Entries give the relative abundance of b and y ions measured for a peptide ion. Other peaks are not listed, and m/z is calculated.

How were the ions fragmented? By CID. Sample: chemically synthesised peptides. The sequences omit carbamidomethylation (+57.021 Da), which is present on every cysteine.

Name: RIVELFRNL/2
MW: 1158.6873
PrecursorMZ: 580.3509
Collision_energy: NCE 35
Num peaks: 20
246.145 6 y2+
249.655 1 b4++
270.192 5 b2+
275.161 1 y4++
306.197 1 b5++
331.703 1 y5++
369.261 17 b3+
396.224 1 y6++
402.246 13 y3+
445.758 1 y7++
498.303 100 b4+
549.314 27 y4+
611.388 56 b5+
662.398 81 y5+
758.456 61 b6+
791.441 18 y6+
890.509 46 y7+
914.557 19 b7+
1003.594 46 y8+
1028.600 3 b8+

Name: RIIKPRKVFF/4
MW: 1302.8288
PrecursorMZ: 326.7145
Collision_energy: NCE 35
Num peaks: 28
166.086 21 y1+
171.129 1 b4+++
192.142 1 b3++
203.480 1 b5+++
232.811 1 y5+++
256.189 1 b4++
265.162 1 y6+++
270.192 9 b2+
298.212 2 b7+++
307.860 4 y7+++
313.155 2 y2+
331.234 1 b8+++
345.555 1 y8+++
348.713 1 y5++
380.257 100 b9+++
383.250 16 y9+++
383.277 16 b3+
397.240 39 y6++
412.223 1 y3+
446.814 1 b7++
461.287 20 y7++
496.348 6 b8++
511.371 2 b4+
517.829 2 y8++
540.318 1 y4+
574.371 1 y9++
608.424 1 b5+
793.472 1 y6+

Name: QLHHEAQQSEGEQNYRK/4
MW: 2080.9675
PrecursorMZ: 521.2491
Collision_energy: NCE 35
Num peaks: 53
147.113 1 y1+
156.097 1 y3+++
172.761 1 b4+++
194.112 1 y4+++
233.642 2 y3++
236.798 2 y5+++
239.454 2 b6+++
242.150 2 b2+
279.812 1 y6+++
282.140 7 b7+++
290.664 3 y4++
303.214 9 y2+
323.159 2 b5++
341.833 1 y8+++
354.693 52 y5++
358.677 22 b6++
370.844 1 y9+++
396.851 2 b10+++
415.858 40 b11+++
419.214 5 y6++
422.707 24 b7++
447.725 63 y7++
456.216 21 y11+++
458.873 10 b12+++
466.277 19 y3+
479.895 7 y12+++
486.736 14 b8++
501.559 12 b13+++
555.762 87 y9++
568.596 52 y14+++
580.320 16 y4+
593.928 1 b15+++
594.773 8 b10++
614.282 73 y15+++
619.792 100 y10++
623.284 6 b11++
645.310 2 b5+
645.961 13 b16+++
651.977 11 y16+++
683.821 52 y11++
687.805 22 b12++
708.379 12 y5+
716.347 6 b6+
719.339 63 y12++
783.861 27 y13++
837.421 1 y6+
844.406 2 b7+
852.390 2 y14++
890.388 1 b15++
894.443 4 y7+
1023.485 1 y8+
1110.517 1 y9+
1238.576 1 y10+

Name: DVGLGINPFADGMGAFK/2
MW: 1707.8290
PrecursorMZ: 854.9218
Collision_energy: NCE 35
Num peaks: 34
272.124 8 b3+
294.181 5 y2+
365.218 4 y3+
385.208 10 b4+
422.240 12 y4+
442.230 10 b5+
472.221 1 y9++
553.280 3 y5+
555.314 41 b6+
610.302 15 y6+
634.311 7 y12++
662.821 5 y13++
669.357 44 b7+
719.363 26 y14++
725.329 22 y7+
747.874 80 y15++
766.409 4 b8+
796.366 15 y8+
797.408 9 y16++
913.478 8 b9+
943.434 3 y9+
984.515 9 b10+
1040.487 100 y10+
1099.542 10 b11+
1154.530 85 y11+
1156.563 12 b12+
1267.614 15 y12+
1287.604 9 b13+
1324.635 43 y13+
1344.625 3 b14+
1415.662 7 b15+
1437.719 1 y14+
1494.741 2 y15+
1562.731 7 b16+

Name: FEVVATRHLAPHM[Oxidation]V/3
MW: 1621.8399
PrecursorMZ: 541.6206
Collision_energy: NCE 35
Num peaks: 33
250.120 3 y4++
265.122 7 y2+
277.118 47 b2+
342.181 1 y6++
376.187 16 b3+
402.181 8 y3+
402.224 8 b7++
410.710 3 y7++
470.754 9 b8++
475.255 5 b4+
488.761 3 y8++
499.233 25 y4+
527.296 18 b9++
546.292 1 b5+
562.814 9 b10++
570.270 11 y5+
574.803 42 y10++
611.341 1 b11++
624.338 46 y11++
647.340 1 b6+
673.872 100 y12++
679.870 41 b12++
683.354 6 y6+
738.393 21 y13++
753.388 3 b13++
803.441 2 b7+
820.413 3 y7+
940.500 2 b8+
976.515 1 y8+
1053.584 1 b9+
1077.562 1 y9+
1124.621 2 b10+
1148.599 1 y10+

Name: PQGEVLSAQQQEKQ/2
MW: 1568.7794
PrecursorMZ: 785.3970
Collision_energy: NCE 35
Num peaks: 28
226.119 8 b2+
275.171 10 y2+
283.140 6 b3+
404.214 7 y3+
412.183 26 b4+
430.217 1 y7++
511.251 24 b5+
530.275 1 y9++
532.273 8 y4+
624.335 55 b6+
644.331 5 y11++
660.331 14 y5+
711.367 18 b7+
712.362 10 b13++
736.871 6 y13++
788.390 1 y6+
859.427 34 y7+
910.463 18 b9+
946.459 100 y8+
1038.521 14 b10+
1059.543 62 y9+
1158.611 25 y10+
1166.580 17 b11+
1287.654 2 y11+
1295.623 31 b12+
1344.675 44 y12+
1423.718 11 b13+
1472.734 1 y13+

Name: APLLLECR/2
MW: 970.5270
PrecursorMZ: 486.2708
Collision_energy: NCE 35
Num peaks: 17
169.097 10 b2+
175.119 1 y1+
282.181 20 b3+
289.142 1 y4++
335.150 20 y2+
345.684 1 y5++
395.265 36 b4+
402.226 12 y6++
450.752 55 y7++
464.192 50 y3+
508.349 21 b5+
577.276 100 y4+
637.392 11 b6+
690.360 62 y5+
797.423 2 b7+
803.444 38 y6+
900.497 1 y7+

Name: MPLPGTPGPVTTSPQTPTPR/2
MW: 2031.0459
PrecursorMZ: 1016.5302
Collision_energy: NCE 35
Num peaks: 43
342.185 5 b3+
373.219 1 y3+
439.237 1 b4+
470.272 4 y4+
496.259 1 b5+
543.283 1 y10++
571.320 3 y5+
597.307 9 b6+
641.344 4 y12++
669.854 1 y13++
694.359 1 b7+
699.378 1 y6+
718.381 40 y14++
751.381 1 b8+
768.904 5 y15++
796.431 14 y7+
797.415 3 y16++
845.942 100 y17++
848.433 1 b9+
883.463 9 y8+
902.484 27 y18++
947.502 2 b10+
951.010 5 y19++
984.511 12 y9+
1048.550 1 b11+
1085.559 13 y10+
1149.597 2 b12+
1184.627 1 y11+
1236.629 3 b13+
1281.680 10 y12+
1333.682 1 b14+
1338.701 8 y13+
1435.754 87 y14+
1461.741 1 b15+
1536.802 2 y15+
1562.788 2 b16+
1593.823 3 y16+
1659.841 1 b17+
1690.876 12 y17+
1760.889 1 b18+
1803.960 2 y18+
1857.942 1 b19+
1901.013 1 y19+

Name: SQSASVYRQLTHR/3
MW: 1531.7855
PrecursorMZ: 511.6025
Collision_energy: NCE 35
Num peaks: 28
175.119 5 y1+
207.116 1 y3++
216.098 9 b2+
303.130 1 b3+
312.178 1 y2+
374.167 1 b4+
405.738 1 y6++
413.226 2 y3+
440.220 1 b8++
461.199 1 b5+
487.270 4 y7++
504.249 1 b9++
526.310 1 y4+
536.804 3 y8++
560.267 1 b6+
560.791 1 b10++
580.320 10 y9++
611.315 1 b11++
615.839 12 y10++
654.368 1 y5+
659.355 100 y11++
679.844 59 b12++
723.331 4 b7+
723.384 4 y12++
810.469 1 y6+
879.432 1 b8+
1007.490 1 b9+
1230.670 1 y10+

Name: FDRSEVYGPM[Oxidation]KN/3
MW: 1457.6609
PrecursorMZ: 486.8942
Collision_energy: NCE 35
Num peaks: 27
253.126 20 y4++
261.156 6 y2+
263.103 4 b2+
281.636 51 y5++
318.143 4 b5++
363.168 89 y6++
367.677 38 b6++
408.191 4 y3+
412.702 7 y7++
419.204 2 b3+
449.209 60 b7++
477.719 25 b8++
505.244 80 y4+
506.236 23 b4+
526.246 3 b9++
562.265 100 y5+
598.790 4 y10++
599.763 17 b10++
635.278 16 b5+
656.304 2 y11++
663.811 36 b11++
725.329 37 y6+
734.347 66 b6+
824.397 1 y7+
897.410 25 b7+
954.432 10 b8+
1198.520 1 b10+

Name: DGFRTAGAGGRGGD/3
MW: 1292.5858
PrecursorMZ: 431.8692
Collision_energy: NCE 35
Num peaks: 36
134.045 1 y1+
173.056 7 b2+
191.066 1 y2+
231.109 3 y5++
238.616 1 b4++
248.088 1 y3+
259.620 30 y6++
289.140 2 b5++
295.138 22 y7++
320.124 1 b3+
323.649 24 y8++
324.659 17 b6++
353.169 14 b7++
359.167 4 y9++
388.688 59 b8++
404.189 7 y4+
409.691 5 y10++
417.199 16 b9++
461.210 23 y5+
476.225 5 b4+
487.742 11 y11++
518.232 100 y6+
523.760 4 b11++
552.271 1 b12++
561.276 35 y12++
577.273 2 b5+
580.781 6 b13++
589.269 15 y7+
589.787 15 y13++
646.290 28 y8+
648.310 20 b6+
705.331 12 b7+
717.327 1 y9+
776.369 8 b8+
818.375 1 y10+
833.390 1 b9+

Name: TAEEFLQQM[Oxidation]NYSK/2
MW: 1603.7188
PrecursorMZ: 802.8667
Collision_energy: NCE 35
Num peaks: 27
234.145 7 y2+
302.135 6 b3+
397.208 15 y3+
431.177 15 b4+
457.705 1 y7++
511.251 35 y4+
514.247 3 y8++
578.246 20 b5+
587.782 6 y9++
652.303 3 y10++
658.286 50 y5+
691.330 42 b6+
716.824 33 y11++
752.343 4 y12++
786.345 98 y6+
819.388 23 b7+
914.404 100 y7+
947.447 25 b8+
1027.488 65 y8+
1094.482 23 b9+
1174.556 41 y9+
1208.525 14 b10+
1303.599 15 y10+
1371.589 35 b11+
1432.641 3 y11+
1458.621 12 b12+
1503.678 1 y12+